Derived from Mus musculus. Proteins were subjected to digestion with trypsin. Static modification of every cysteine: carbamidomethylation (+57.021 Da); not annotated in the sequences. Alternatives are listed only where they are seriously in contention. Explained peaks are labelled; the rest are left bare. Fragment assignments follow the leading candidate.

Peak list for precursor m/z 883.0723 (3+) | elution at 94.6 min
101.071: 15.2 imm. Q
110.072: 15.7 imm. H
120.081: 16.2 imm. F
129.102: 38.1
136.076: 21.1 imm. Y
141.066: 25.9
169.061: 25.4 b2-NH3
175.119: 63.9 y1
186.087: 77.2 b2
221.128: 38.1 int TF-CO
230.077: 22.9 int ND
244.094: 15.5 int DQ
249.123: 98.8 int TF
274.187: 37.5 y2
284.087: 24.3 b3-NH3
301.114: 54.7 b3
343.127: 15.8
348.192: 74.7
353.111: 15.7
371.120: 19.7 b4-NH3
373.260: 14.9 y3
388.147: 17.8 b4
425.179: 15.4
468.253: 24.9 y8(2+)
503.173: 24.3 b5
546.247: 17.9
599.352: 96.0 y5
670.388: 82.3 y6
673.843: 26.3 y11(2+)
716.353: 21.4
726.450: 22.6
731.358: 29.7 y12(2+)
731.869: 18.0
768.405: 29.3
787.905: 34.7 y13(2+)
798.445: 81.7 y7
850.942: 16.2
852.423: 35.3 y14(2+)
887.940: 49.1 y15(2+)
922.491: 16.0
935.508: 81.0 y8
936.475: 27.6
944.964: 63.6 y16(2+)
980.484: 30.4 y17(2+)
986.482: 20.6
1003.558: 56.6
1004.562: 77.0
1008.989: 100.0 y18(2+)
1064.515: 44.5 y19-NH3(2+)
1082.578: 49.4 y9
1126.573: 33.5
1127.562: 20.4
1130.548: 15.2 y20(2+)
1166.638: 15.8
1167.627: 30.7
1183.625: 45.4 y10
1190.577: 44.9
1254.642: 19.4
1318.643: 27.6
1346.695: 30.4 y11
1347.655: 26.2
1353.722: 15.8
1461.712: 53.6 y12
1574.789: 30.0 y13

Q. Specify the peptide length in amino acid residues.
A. 24 residues long.

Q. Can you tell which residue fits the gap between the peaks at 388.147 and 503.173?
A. The interval measures 115.026 and matches aspartate (D), residue mass 115.027.

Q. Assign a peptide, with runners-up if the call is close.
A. {"ANDSDQGANAEIDYTFHQAPEVVR": "high"}